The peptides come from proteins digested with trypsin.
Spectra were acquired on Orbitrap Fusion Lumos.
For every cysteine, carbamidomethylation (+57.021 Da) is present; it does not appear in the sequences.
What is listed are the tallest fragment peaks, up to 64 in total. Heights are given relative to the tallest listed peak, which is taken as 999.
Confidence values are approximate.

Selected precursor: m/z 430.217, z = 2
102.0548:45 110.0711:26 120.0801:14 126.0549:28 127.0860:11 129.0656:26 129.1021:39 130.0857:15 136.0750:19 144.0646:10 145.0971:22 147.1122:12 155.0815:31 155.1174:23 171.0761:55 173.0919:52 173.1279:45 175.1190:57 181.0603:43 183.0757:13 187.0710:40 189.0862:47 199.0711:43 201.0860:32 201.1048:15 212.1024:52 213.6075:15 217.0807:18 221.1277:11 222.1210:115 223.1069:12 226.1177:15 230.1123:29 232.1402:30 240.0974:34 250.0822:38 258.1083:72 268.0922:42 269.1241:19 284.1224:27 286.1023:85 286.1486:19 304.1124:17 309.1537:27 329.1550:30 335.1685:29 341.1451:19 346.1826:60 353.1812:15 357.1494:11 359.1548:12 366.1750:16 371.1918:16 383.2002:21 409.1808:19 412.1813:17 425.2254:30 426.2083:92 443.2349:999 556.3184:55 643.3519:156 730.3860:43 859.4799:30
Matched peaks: 102.0548 (a1+) | 175.1190 (y1+) | 189.0862 (a2+) | 199.0711 (b2-H2O+) | 212.1024 (PN internal) | 213.6075 (y4-NH3++) | 217.0807 (b2+) | 222.1210 (y4++) | 232.1402 (y2+) | 269.1241 (PNG internal) | 286.1023 (b3-H2O+) | 304.1124 (b3+) | 329.1550 (y3-NH3+) | 346.1826 (y3+) | 425.2254 (y4-H2O+) | 426.2083 (y4-NH3+) | 443.2349 (y4+) | 556.3184 (y5+) | 643.3519 (y6+) | 730.3860 (y7+)
Rank 1: ESSLPNGR
Posterior probability: 0.99
Modified residues: none; Backbone bonds with an ion: 7 of 7; Order not shown by the fragments: none